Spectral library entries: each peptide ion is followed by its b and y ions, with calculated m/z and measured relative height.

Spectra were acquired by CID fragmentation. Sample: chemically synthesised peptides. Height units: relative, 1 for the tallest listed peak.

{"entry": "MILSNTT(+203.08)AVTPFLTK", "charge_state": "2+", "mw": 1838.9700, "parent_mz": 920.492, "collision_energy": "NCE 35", "peakList": [[706.4134,1.00,"y6"],[605.3657,0.56,"y5"],[805.4818,0.38,"y7"],[876.5189,0.32,"y8"],[660.3385,0.09,"b6"],[358.2159,0.06,"b3"],[698.3719,0.04,"y11(2+)"],[798.4300,0.04,"y13(2+)"],[1180.6460,0.04,"y9"],[1281.6936,0.04,"y10"],[361.2445,0.03,"y3"],[445.2479,0.03,"b4"],[559.2908,0.03,"b5"],[854.9720,0.03,"y14(2+)"],[1482.7687,0.03,"y12"],[1134.5710,0.02,"b9"],[1235.6188,0.02,"b10"],[1395.7366,0.02,"y11"],[403.2445,0.01,"y7(2+)"],[1035.5027,0.01,"b8"],[1479.7400,0.01,"b12"]]}

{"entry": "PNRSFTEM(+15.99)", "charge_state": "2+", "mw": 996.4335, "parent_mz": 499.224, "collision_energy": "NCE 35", "peakList": [[832.3948,1.00,"b7"],[416.7010,0.87,"b7(2+)"],[166.0532,0.47,"y1"],[602.3045,0.41,"b5"],[368.2041,0.27,"b3"],[703.3522,0.25,"b6"],[396.1435,0.18,"y3"],[630.2440,0.15,"y5"],[786.3451,0.13,"y6"],[295.0958,0.11,"y2"],[455.2361,0.10,"b4"],[900.3880,0.10,"y7"],[212.1030,0.06,"b2"],[352.1797,0.05,"b6(2+)"],[450.6976,0.05,"y7(2+)"],[543.2119,0.05,"y4"],[393.6762,0.03,"y6(2+)"],[301.6559,0.02,"b5(2+)"]]}

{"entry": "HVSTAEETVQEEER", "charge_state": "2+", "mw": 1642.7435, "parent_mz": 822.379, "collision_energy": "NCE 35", "peakList": [[1407.6234,1.00,"y12"],[1148.5066,0.20,"y9"],[890.4214,0.19,"y7"],[1320.5914,0.18,"y11"],[690.3053,0.14,"y5"],[1019.4640,0.13,"y8"],[1219.5437,0.13,"y10"],[789.3737,0.12,"y6"],[754.3366,0.09,"b7"],[954.4527,0.08,"b9"],[625.2940,0.07,"b6"],[1340.5964,0.07,"b12"],[237.1346,0.06,"b2"],[562.2467,0.06,"y4"],[1506.6918,0.06,"y13"],[1082.5112,0.05,"b10"],[304.1616,0.04,"y2"],[433.2041,0.04,"y3"],[1211.5538,0.04,"b11"],[1469.6390,0.04,"b13"],[324.1666,0.03,"b3"],[496.2514,0.03,"b5"],[660.7993,0.03,"y11(2+)"],[425.2143,0.02,"b4"],[610.2755,0.02,"y10(2+)"],[670.8019,0.02,"b12(2+)"],[735.3232,0.02,"b13(2+)"],[753.8495,0.02,"y13(2+)"],[855.3843,0.02,"b8"],[704.3154,0.01,"y12(2+)"]]}

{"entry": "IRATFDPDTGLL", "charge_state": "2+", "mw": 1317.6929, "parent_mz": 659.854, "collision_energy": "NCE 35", "peakList": [[594.3064,1.00,"b11(2+)"],[704.3726,0.33,"b6"],[615.3348,0.17,"y6"]]}

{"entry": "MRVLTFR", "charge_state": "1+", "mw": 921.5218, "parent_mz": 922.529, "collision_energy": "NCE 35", "peakList": [[748.4174,1.00,"b6"],[635.3875,0.14,"y5"],[601.3490,0.12,"b5"],[791.4886,0.06,"y6"],[288.1489,0.04,"b2"],[500.3014,0.04,"b4"],[536.3191,0.04,"y4"],[387.2173,0.03,"b3"]]}

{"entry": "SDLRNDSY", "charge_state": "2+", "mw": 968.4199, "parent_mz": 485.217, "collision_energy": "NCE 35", "peakList": [[788.3533,1.00,"b7"],[182.0812,0.51,"y1"],[394.6803,0.45,"b7(2+)"],[701.3213,0.23,"b6"],[269.1132,0.20,"y2"],[654.2842,0.19,"y5"],[767.3682,0.16,"y6"],[472.2514,0.12,"b4"],[384.1401,0.08,"y3"],[203.0663,0.07,"b2"],[586.2944,0.06,"b5"],[498.1831,0.05,"y4"],[316.1503,0.02,"b3"]]}

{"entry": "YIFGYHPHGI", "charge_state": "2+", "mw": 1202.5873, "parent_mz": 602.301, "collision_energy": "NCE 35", "peakList": [[464.2272,1.00,"y8(2+)"],[927.4471,0.91,"y8"],[536.7536,0.67,"b9(2+)"],[781.3668,0.37,"b6"],[780.3787,0.33,"y7"],[277.1547,0.20,"b2"],[423.2350,0.16,"y4"],[560.2939,0.13,"y5"],[520.7692,0.11,"y9(2+)"],[723.3573,0.10,"y6"],[326.1823,0.07,"y3"],[424.2231,0.07,"b3"],[508.2429,0.06,"b8(2+)"],[481.2445,0.05,"b4"],[644.3079,0.05,"b5"],[1015.4785,0.04,"b8"],[362.1823,0.02,"y6(2+)"],[390.6930,0.02,"y7(2+)"],[391.1870,0.02,"b6(2+)"],[189.1234,0.01,"y2"],[1040.5312,0.01,"y9"],[1072.4999,0.01,"b9"]]}

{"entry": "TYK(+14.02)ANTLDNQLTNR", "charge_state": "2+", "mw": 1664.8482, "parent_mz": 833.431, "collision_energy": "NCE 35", "peakList": [[745.3951,1.00,"y6"],[921.4677,0.63,"b8"],[701.3759,0.47,"y12(2+)"],[1259.6339,0.46,"y11"],[1188.5967,0.32,"y10"],[860.4221,0.19,"y7"],[1074.5538,0.19,"y9"],[973.5061,0.18,"y8"],[746.3755,0.15,"b13(2+)"],[806.4407,0.12,"b7"],[478.2660,0.10,"b4"],[592.3090,0.09,"b5"],[782.9075,0.08,"y13(2+)"],[693.3566,0.06,"b6"],[1276.6532,0.06,"b11"],[503.2936,0.05,"y4"],[631.3522,0.05,"y5"],[390.2096,0.04,"y3"],[1163.5691,0.04,"b10"],[1401.7445,0.04,"y12"],[1035.5105,0.03,"b9"],[1491.7438,0.03,"b13"],[407.2289,0.02,"b3"],[487.2567,0.02,"y8(2+)"],[1377.7009,0.02,"b12"]]}

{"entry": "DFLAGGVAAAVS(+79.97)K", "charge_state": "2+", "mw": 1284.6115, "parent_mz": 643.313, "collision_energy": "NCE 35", "peakList": [[626.2909,1.00,"y6"],[839.4023,0.95,"y9"],[910.4394,0.74,"y10"],[585.7996,0.71,"y12(2+)"],[512.2654,0.67,"y11(2+)"],[376.1867,0.61,"b3"],[447.2238,0.56,"b4"],[555.2538,0.42,"y5"],[263.1026,0.40,"b2"],[484.2167,0.37,"y4"],[660.3351,0.36,"b7"],[731.3723,0.36,"b8"],[504.2453,0.33,"b5"],[782.3808,0.31,"y8"],[972.5149,0.28,"b11"],[314.1112,0.24,"y2"],[802.4094,0.22,"b9"],[1023.5234,0.20,"y11"],[413.1796,0.18,"y3"],[873.4465,0.15,"b10"],[725.3593,0.13,"y7"],[561.2667,0.12,"b6"],[1139.5133,0.12,"b12"],[363.1833,0.08,"y7(2+)"],[391.6940,0.02,"y8(2+)"],[420.2048,0.02,"y9(2+)"]]}

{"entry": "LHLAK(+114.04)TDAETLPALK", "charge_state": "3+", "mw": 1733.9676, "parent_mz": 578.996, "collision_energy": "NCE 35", "peakList": [[742.9196,1.00,"y13(2+)"],[541.3708,0.76,"y5"],[642.4185,0.59,"y6"],[251.1503,0.44,"b2"],[428.2867,0.44,"y4"],[447.2456,0.39,"b7(2+)"],[771.4611,0.36,"y7"],[686.3776,0.35,"y12(2+)"],[547.2855,0.32,"b9(2+)"],[842.4982,0.30,"y8"],[654.3513,0.22,"b11(2+)"],[364.2343,0.21,"b3"],[482.7642,0.18,"b8(2+)"],[677.4093,0.16,"b5"],[529.7900,0.15,"y10(2+)"],[650.8590,0.15,"y11(2+)"],[389.7321,0.13,"b6(2+)"],[893.4839,0.11,"b7"],[794.9383,0.10,"b14(2+)"],[597.8093,0.09,"b10(2+)"],[435.2714,0.08,"b4"],[1058.5729,0.06,"y10"],[811.4490,0.05,"y14(2+)"],[957.5251,0.05,"y9"],[339.2083,0.04,"b5(2+)"],[738.3963,0.04,"b13(2+)"],[778.4570,0.04,"b6"],[421.7527,0.03,"y8(2+)"],[964.5211,0.03,"b8"],[260.1969,0.02,"y2"],[321.7129,0.02,"y6(2+)"],[331.2340,0.02,"y3"],[479.2662,0.02,"y9(2+)"],[702.8777,0.01,"b12(2+)"]]}

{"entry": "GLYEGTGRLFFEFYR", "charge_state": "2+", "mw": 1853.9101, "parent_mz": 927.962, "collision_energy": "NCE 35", "peakList": [[696.8566,1.00,"y11(2+)"],[485.2507,0.39,"y3"],[1370.6740,0.36,"b12"],[908.4301,0.26,"y6"],[1021.5142,0.25,"y7"],[761.3617,0.19,"y5"],[834.4105,0.19,"b8"],[1680.8057,0.16,"b14"],[1094.5629,0.11,"b10"],[1241.6313,0.11,"b11"],[614.2933,0.08,"y4"],[1517.7423,0.08,"b13"],[617.8220,0.04,"y9(2+)"],[668.3458,0.04,"y10(2+)"],[678.3093,0.04,"b7"],[842.9095,0.04,"y13(2+)"],[899.4516,0.04,"y14(2+)"],[947.4945,0.04,"b9"],[338.1823,0.03,"y2"],[589.3113,0.03,"y8(2+)"],[685.8406,0.02,"b12(2+)"],[840.9065,0.02,"b14(2+)"],[1234.6367,0.02,"y9"],[1335.6844,0.02,"y10"],[334.1761,0.01,"b3"],[417.7089,0.01,"b8(2+)"],[463.2187,0.01,"b4"],[621.2878,0.01,"b6"],[759.3748,0.01,"b13(2+)"]]}